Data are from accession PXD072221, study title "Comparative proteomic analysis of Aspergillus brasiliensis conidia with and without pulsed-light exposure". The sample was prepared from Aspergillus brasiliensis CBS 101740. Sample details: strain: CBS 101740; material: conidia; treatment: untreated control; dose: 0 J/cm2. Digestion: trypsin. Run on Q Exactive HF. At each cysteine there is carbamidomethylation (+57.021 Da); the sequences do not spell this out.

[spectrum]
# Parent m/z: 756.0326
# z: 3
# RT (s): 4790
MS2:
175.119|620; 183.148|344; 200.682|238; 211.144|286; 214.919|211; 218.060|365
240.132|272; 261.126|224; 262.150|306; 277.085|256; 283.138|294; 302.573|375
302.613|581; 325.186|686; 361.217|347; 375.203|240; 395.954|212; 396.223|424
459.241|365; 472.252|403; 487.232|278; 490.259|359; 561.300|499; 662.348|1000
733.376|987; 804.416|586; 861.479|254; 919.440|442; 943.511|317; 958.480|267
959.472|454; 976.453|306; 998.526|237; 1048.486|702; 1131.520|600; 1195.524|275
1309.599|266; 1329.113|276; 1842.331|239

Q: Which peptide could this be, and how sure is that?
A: GVGCIPINFLM[Oxidation]EDAATAEVSR
Match probability: 99%

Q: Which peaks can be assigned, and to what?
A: 175.119 y1 | 183.148 internal IP-CO | 211.144 internal IP | 218.060 internal GC | 261.126 internal LM[Oxidation] | 262.150 y2 | 277.085 internal M[Oxidation]E | 325.186 internal PIN | 361.217 y3 | 375.203 internal INF | 472.252 y4-H2O | 487.232 b5 | 490.259 y4 | 561.300 y5 | 662.348 y6 | 733.376 y7 | 804.416 y8 | 919.440 y9 | 958.480 b9 | 1048.486 y10 | 1131.520 y11-CH4SO | 1195.524 y11